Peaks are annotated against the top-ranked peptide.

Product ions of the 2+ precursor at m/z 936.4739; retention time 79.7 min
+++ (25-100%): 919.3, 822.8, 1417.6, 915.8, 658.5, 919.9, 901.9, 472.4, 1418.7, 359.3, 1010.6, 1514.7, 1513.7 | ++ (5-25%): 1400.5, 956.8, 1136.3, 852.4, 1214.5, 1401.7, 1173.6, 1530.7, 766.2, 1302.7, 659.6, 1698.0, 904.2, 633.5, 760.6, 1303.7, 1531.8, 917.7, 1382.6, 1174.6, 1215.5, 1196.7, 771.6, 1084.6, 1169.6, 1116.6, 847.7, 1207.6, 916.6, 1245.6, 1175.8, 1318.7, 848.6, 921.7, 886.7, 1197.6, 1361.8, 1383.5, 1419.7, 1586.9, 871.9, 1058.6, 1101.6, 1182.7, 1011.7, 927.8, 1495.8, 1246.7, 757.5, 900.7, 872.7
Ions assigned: 359.3 y3 +ALR, 472.4 y4 +I, 658.5 y5 +W, 771.6 y6 +L, 1058.6 y8 +D[Carbamidomethyl]D, 1173.6 y9 +D, 1302.7 y10 +E, 1417.6 y11 +D, 1530.7 y12 +L, 766.2 y12²⁺, 822.8 y13²⁺ +L, 1214.5 b10, 1400.5 b11 +W, 1513.7 b12 +I, 1698.0 b14 +AL, 1382.6 b11-H2O, 1495.8 b12-H2O, 659.6 y5 iso1, 1174.6 y9 iso1, 1215.5 b10 iso1, 1303.7 y10 iso1, 1383.5 b11-H2O iso1, 1401.7 b11 iso1, 1418.7 y11 iso1, 1514.7 b12 iso1, 1531.8 y12 iso1
Candidate: EVLLDEDD[Carbamidomethyl]DLWIALR
Confidence: more likely than not, 70%
Close rivals: EVLLDEDDD[Carbamidomethyl]LWIALR, less likely, 15%
Too few site-determining ions to place the modification firmly.
Species: Mus musculus
Neutral mass: 1870.933 Da

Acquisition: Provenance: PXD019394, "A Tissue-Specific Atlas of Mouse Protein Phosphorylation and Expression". The sample analysed here came from Mus musculus. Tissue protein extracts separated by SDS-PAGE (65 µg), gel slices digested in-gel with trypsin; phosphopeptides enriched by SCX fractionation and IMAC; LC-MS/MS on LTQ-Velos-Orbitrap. Recorded for this sample: run type: fraction series; material: brain; extract: whole proteome, in-gel tryptic digest; fraction: 7. Proteolysis: trypsin. For these spectra the fragmentation method was CID. Fragment tolerance: 0.5 m/z.